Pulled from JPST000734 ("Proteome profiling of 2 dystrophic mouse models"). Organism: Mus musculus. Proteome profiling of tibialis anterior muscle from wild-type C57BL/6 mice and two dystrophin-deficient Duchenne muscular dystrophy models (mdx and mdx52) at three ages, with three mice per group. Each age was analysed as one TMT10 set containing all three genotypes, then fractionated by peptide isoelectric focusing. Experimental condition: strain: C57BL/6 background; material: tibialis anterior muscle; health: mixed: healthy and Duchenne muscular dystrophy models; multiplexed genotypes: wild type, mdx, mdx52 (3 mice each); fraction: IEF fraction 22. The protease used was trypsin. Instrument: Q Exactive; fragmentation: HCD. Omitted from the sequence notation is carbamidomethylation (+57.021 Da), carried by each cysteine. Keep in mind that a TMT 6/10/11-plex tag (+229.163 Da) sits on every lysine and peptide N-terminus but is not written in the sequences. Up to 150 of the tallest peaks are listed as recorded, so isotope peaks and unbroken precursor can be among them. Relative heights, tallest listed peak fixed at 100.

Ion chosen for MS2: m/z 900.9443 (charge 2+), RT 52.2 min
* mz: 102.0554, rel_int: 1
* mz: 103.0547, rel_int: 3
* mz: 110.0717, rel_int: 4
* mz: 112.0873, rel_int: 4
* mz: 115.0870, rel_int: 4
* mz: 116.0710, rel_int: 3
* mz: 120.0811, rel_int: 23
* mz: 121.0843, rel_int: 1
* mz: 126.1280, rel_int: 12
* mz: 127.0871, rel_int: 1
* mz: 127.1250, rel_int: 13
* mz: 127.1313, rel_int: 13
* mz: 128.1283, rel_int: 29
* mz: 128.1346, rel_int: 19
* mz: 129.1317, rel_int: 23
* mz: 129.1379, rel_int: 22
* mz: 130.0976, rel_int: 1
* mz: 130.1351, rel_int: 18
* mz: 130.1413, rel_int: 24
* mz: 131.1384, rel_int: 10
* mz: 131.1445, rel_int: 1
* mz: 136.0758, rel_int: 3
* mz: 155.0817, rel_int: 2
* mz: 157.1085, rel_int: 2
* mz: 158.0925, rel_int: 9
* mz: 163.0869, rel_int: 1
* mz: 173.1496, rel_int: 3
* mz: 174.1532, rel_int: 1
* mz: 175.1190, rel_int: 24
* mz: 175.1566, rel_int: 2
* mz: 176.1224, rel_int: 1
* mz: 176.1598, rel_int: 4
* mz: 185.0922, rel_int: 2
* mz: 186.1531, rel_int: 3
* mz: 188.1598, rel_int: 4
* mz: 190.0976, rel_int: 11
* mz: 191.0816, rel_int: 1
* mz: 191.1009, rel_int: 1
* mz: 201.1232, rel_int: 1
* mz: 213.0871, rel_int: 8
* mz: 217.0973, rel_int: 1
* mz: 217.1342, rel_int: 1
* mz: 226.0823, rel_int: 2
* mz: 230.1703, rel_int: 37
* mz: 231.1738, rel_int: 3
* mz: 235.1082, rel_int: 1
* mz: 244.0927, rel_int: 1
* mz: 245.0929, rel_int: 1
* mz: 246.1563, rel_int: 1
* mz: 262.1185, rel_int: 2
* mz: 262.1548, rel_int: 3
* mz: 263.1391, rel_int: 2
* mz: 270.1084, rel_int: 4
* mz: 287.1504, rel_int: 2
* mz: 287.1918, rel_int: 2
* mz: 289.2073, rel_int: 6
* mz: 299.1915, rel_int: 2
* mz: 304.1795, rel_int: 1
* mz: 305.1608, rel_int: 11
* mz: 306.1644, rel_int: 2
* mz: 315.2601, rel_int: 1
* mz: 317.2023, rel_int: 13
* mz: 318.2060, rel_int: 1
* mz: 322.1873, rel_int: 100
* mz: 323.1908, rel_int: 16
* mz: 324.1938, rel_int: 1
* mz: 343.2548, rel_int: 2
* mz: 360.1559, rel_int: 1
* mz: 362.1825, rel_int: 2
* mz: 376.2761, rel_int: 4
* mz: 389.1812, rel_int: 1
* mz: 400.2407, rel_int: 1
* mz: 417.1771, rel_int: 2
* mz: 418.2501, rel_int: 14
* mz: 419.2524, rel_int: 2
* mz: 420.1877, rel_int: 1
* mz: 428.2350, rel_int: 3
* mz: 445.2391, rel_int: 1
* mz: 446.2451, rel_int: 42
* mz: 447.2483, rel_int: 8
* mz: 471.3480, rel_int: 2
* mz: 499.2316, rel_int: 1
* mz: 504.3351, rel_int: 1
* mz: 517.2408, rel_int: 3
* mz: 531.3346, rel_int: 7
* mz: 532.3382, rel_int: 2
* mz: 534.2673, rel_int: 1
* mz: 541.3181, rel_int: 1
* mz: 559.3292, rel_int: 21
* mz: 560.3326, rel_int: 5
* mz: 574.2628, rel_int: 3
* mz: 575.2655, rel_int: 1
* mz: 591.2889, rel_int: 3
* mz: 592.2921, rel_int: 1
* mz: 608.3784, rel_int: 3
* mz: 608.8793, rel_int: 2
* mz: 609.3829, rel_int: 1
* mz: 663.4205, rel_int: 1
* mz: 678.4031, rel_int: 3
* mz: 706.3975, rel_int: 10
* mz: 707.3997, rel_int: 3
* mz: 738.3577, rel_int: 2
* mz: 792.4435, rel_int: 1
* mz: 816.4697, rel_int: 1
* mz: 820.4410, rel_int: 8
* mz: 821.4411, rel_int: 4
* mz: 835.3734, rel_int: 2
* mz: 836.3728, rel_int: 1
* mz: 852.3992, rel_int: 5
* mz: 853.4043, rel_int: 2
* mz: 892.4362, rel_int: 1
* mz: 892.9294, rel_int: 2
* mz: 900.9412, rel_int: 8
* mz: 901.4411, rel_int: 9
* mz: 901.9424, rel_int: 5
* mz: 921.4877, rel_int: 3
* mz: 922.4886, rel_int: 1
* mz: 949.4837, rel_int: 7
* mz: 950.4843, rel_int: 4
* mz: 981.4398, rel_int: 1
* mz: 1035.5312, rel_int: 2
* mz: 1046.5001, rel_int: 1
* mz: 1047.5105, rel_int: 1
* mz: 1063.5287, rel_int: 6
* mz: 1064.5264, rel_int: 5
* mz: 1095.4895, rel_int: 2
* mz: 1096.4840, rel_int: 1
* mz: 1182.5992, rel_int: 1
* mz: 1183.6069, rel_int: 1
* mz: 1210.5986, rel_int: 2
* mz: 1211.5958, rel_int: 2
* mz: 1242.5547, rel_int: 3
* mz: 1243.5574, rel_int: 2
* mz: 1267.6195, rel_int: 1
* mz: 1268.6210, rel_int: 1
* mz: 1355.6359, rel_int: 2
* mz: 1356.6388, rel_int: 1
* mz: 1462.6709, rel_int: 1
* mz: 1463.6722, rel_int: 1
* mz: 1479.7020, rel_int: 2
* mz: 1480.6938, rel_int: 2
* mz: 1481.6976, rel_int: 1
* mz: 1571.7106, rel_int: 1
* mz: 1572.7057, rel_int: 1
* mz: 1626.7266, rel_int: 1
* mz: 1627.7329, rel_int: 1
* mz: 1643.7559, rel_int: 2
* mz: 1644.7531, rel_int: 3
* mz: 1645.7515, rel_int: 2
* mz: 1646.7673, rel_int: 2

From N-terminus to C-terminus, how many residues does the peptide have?
The peptide has 13 residues.

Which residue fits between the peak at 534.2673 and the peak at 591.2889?
With a residue mass of 57.0215, glycine (G) matches the gap of 57.0216.

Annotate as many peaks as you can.
175.1190	y1+
322.1873	y2+
534.2673	y4+
591.2889	y5+
738.3577	y6+
852.3992	y7+
981.4398	y8+
1095.4895	y9+
1242.5547	y10+
1355.6359	y11+
317.2023	b1+
446.2451	b2+
559.3292	b3+
706.3975	b4+
820.4410	b5+
949.4837	b6+
1063.5287	b7+
1210.5986	b8+
1267.6195	b9+
1479.7020	b11+
157.1085	y1-H2O+
158.0925	y1-NH3+
304.1795	y2-H2O+
305.1608	y2-NH3+
420.1877	y3-NH3+
517.2408	y4-NH3+
574.2628	y5-NH3+
835.3734	y7-NH3+
428.2350	b2-H2O+
541.3181	b3-H2O+
1046.5001	b7-NH3+
1462.6709	b11-NH3+
289.2073	a1+
418.2501	a2+
531.3346	a3+
678.4031	a4+
792.4435	a5+
921.4877	a6+
1035.5312	a7+
1182.5992	a8+
892.4362	parent-NH3++
900.9412	parent++
127.0871	int(GP-CO)
155.0817	int(GP)
185.0922	int(PD-CO)
213.0871	int(PD)
226.0823	int(NE-H2O)
244.0927	int(NE)
262.1185	int(FN)
270.1084	int(GPD)
360.1559	int(PDF)
417.1771	int(FGPD)
102.0554	imm E
112.0873	imm R-NH3
120.0811	imm F
230.1703	tag ion
126.1280	reporter
127.1250	reporter
127.1313	reporter
128.1283	reporter
128.1346	reporter
129.1317	reporter
129.1379	reporter
130.1351	reporter
130.1413	reporter
131.1384	reporter
131.1445	reporter
121.0843	imm F isotope
176.1224	y1+ isotope
231.1738	tag ion isotope
306.1644	y2-NH3+ isotope
318.2060	b1+ isotope
323.1908	y2+ isotope
324.1938	y2+ 2nd isotope
419.2524	a2+ isotope
447.2483	b2+ isotope
532.3382	a3+ isotope
560.3326	b3+ isotope
575.2655	y5-NH3+ isotope
592.2921	y5+ isotope
707.3997	b4+ isotope
821.4411	b5+ isotope
836.3728	y7-NH3+ isotope
853.4043	y7+ isotope
901.4411	parent++ isotope
901.9424	parent++ 2nd isotope
922.4886	a6+ isotope
950.4843	b6+ isotope
1047.5105	b7-NH3+ isotope
1064.5264	b7+ isotope
1096.4840	y9+ isotope
1183.6069	a8+ isotope
1211.5958	b8+ isotope
1243.5574	y10+ isotope
1268.6210	b9+ isotope
1356.6388	y11+ isotope
1463.6722	b11-NH3+ isotope
1480.6938	b11+ isotope
1481.6976	b11+ 2nd isotope

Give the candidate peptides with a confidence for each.
SEIFNENFGPDFR, probability 0.99

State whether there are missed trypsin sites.
None.